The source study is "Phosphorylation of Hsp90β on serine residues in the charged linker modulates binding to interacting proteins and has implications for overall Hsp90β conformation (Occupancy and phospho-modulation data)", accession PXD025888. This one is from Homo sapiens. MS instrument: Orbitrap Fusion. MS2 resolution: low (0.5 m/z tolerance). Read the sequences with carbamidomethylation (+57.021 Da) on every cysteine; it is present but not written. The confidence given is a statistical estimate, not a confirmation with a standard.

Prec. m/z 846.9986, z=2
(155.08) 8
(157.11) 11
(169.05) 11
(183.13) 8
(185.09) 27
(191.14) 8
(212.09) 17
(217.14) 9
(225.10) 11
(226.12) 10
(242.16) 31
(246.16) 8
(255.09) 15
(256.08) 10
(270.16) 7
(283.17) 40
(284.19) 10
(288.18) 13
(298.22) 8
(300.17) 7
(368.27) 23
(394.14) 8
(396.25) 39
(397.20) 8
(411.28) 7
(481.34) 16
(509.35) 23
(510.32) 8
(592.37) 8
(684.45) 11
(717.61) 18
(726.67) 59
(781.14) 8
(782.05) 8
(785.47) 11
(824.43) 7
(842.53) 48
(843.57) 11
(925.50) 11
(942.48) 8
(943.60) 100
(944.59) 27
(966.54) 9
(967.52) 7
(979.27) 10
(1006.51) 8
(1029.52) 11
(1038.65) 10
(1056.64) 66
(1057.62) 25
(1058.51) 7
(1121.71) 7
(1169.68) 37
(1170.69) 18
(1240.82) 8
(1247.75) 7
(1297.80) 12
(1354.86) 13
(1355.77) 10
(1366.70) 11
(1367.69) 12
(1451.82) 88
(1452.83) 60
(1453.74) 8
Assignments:
185.09	y1 +R(+10)
298.22	y2 +L
411.28	y3 +L
684.45	y6 +SSV
785.47	y7 +T
842.53	y8 +G
943.60	y9 +T
1056.64	y10 +L
1169.68	y11 +L
1240.82	y12 +A
1297.80	y13 +G
1354.86	y14 +G
1451.82	y15 +P
726.67	y15^2+
242.16	b2 +LQ
396.25	b4 +PG
394.14	y3-NH3
824.43	y8-H2O
925.50	y9-H2O
1038.65	y10-H2O
717.61	y15-H2O^2+
225.10	b2-NH3
368.27	a4
397.20	b4 iso1
843.57	y8 iso1
944.59	y9 iso1
1057.62	y10 iso1
1170.69	y11 iso1
1355.77	y14 iso1
1452.83	y15 iso1
Best candidate: LQPGGALLTGTSSVLLR(+10) (confidence 99%)
Mods: a heavy SILAC label on R17
Molecular formula: C68[13C]6H131N17[15N]4O23
Mass error: +1.0 ppm
Bond coverage: 13 of 16
Protein: Peroxisomal ATPase PEX6 (PEX6, Q13608)
Residues: 453-469
Protein's organism: Homo sapiens